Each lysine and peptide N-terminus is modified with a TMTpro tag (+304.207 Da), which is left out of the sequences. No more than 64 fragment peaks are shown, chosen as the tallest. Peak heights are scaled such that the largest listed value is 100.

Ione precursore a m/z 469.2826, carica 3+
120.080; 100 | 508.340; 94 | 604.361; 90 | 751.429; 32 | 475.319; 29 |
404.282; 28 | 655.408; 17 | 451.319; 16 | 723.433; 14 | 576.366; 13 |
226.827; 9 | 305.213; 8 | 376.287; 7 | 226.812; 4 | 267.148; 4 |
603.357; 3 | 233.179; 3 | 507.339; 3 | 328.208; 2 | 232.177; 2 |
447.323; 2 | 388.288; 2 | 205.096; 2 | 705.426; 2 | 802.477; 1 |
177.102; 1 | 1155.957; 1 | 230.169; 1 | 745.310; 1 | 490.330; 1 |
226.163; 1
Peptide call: VAEFFGK, probability 99%
Precursor mass error: -0.2 ppm; Intensity explained: 93%; Bond coverage: 6 of 6; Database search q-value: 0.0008
Matched peaks: [(451.319, "y1"), (226.163, "y1++"), (508.340, "y2"), (655.408, "y3"), (328.208, "y3++"), (802.477, "y4"), (404.282, "b1"), (475.319, "b2"), (604.361, "b3"), (751.429, "b4"), (490.330, "y2-H2O"), (376.287, "a1"), (447.323, "a2"), (576.366, "a3"), (723.433, "a4"), (177.102, "internal FG-CO"), (205.096, "internal FG"), (120.080, "F immonium"), (305.213, "whole tag")]

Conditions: Enzyme used for proteolysis: trypsin. Which instrument? Orbitrap Fusion Lumos.